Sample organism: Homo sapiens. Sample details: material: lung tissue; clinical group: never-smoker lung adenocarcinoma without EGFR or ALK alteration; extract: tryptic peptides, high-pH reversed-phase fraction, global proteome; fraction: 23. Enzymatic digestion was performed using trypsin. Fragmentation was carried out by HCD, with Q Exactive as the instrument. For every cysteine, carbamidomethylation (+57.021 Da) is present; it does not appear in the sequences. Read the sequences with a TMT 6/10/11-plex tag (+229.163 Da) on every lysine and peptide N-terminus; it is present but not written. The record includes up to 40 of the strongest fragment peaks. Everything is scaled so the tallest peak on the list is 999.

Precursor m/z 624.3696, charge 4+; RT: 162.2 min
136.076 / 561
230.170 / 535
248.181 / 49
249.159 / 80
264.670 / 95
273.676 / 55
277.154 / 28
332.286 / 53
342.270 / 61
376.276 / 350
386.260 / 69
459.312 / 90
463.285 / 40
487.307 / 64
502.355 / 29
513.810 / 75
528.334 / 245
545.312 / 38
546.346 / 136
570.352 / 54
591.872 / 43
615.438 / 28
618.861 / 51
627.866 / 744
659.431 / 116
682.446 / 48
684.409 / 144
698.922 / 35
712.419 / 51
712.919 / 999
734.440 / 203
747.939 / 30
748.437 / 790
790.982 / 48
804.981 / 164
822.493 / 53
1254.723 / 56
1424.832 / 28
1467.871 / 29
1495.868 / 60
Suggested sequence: SIRLPETIDLGALYLSM[Oxidation]K - highly likely
Error: +8.4 ppm | Explained intensity: 82% | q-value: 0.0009 | Protein: Pleckstrin (PLEK, P08567) | Precursor neutral mass: 2493.449 Da | Residues whose order the peaks leave open: I2-E6, Y14-M17
Assignments: b_11²⁺ at 712.919, b_12²⁺ at 748.437, b_9²⁺ at 627.866, imm Y at 136.076, intact tag at 230.170, y_1 at 376.276, b_13²⁺ at 804.981, b_10²⁺ at 684.409, y_3-CH4SO at 546.346, y_4-CH4SO at 659.431, y_2-CH4SO at 459.312, int. LY-CO at 249.159, b_7²⁺ at 513.810, b_12 at 1495.868, b_9 at 1254.723, b_8²⁺ at 570.352, y_5-CH4SO at 822.493, b_9-H2O²⁺ at 618.861, b_4-NH3 at 682.446, b_6²⁺ at 463.285, y_17⁴⁺ at 545.312, a_12 at 1467.871, int. LY at 277.154, b_11 at 1424.832